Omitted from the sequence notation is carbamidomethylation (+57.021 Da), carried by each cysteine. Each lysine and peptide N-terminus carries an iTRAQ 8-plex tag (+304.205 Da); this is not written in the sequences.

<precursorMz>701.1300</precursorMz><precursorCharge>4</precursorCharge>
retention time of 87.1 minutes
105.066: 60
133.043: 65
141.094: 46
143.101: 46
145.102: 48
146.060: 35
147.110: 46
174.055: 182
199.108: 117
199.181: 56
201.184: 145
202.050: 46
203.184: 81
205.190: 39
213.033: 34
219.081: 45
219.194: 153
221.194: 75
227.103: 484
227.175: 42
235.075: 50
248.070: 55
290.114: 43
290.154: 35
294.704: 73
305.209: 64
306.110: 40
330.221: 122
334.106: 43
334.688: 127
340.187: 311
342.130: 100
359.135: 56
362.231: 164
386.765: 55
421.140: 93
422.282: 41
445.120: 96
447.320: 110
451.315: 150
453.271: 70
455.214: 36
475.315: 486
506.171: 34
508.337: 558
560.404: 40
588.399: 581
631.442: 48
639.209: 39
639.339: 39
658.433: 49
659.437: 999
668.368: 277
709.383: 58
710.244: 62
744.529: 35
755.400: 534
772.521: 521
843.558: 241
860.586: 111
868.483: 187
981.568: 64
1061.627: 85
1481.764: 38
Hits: {"GILAIAW(+31.99)SM(+15.99)ADPELLLSCGK": "80%", "GILAIAW(+31.99)SMADP(+15.99)ELLLSCGK": "10%"}
Positional isomers that this scan does not fully resolve.
Assignments (top candidate): Imm-C(cam) 133.043 | internal-PE-CO 199.108 | internal-IL-CO 199.181 | internal-M(+15.99)A 219.081 | internal-PE 227.103 | internal-IL 227.175 | internal-SM(+15.99) 235.075 | internal-SC 248.070 | internal-AW(+31.99) 290.114 | intact tag 305.209 | internal-W(+31.99)S 306.110 | internal-M(+15.99)AD 334.106 | y3^2 334.688 | internal-PEL 340.187 | internal-DPE 342.130 | b1 362.231 | internal-SM(+15.99)AD 421.140 | a2 447.320 | y1 451.315 | internal-PELL 453.271 | internal-DPEL 455.214 | b2 475.315 | y2 508.337 | a3 560.404 | b3 588.399 | a4 631.442 | b4 659.437 | y3 668.368 | y10-H2O^2 709.383 | a5 744.529 | y4 755.400 | b5 772.521 | b6 843.558 | y5 868.483 | y6 981.568 | b7 1061.627 | b11 1481.764

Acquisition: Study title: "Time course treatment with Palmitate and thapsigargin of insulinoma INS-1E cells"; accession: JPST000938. The analysed material came from Rattus rattus. Experimental condition: material: INS-1E insulinoma cells; strain: INS-1E. Cleavage enzyme: trypsin. The mass spectrometer used was LTQ Orbitrap Velos, with HCD as the fragmentation method.